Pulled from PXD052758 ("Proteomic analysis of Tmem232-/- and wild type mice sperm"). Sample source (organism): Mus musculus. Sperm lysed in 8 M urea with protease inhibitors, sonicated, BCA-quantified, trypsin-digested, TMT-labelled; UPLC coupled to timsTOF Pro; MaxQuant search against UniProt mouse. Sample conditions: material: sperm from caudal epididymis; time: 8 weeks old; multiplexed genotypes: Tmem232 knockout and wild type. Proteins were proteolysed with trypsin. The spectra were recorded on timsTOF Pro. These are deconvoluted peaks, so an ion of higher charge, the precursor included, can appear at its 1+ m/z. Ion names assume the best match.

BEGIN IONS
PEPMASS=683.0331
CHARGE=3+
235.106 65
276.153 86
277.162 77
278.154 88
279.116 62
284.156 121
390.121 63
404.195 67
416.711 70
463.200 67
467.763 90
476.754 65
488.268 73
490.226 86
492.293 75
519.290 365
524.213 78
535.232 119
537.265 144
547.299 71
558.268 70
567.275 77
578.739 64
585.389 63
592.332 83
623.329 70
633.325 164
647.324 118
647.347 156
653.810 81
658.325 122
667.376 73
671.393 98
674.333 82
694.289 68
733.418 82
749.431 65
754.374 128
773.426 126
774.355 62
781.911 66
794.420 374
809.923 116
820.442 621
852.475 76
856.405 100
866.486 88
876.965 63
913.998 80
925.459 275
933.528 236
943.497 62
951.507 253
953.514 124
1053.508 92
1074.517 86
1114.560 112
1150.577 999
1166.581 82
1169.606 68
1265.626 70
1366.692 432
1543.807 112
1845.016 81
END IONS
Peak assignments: {"276.153": "y2", "733.418": "y6", "820.442": "y7", "933.528": "y8", "809.923": "y15++", "1845.016": "y17", "623.329": "b6", "951.507": "b10", "1114.560": "b11", "1150.577": "y10-NH3", "1543.807": "y14-H2O", "913.998": "y17-H2O++"}
Putative peptide: MALLGHSLGAYISTLDKEK, highly likely
Chemical formula: C91H151N23O28S
Matched intensity: 34%
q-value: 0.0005
Protein's organism: Mus musculus
Stretches of unproven order: M1-A2, G5-H6, S7-A10, T14-K17, E18-K19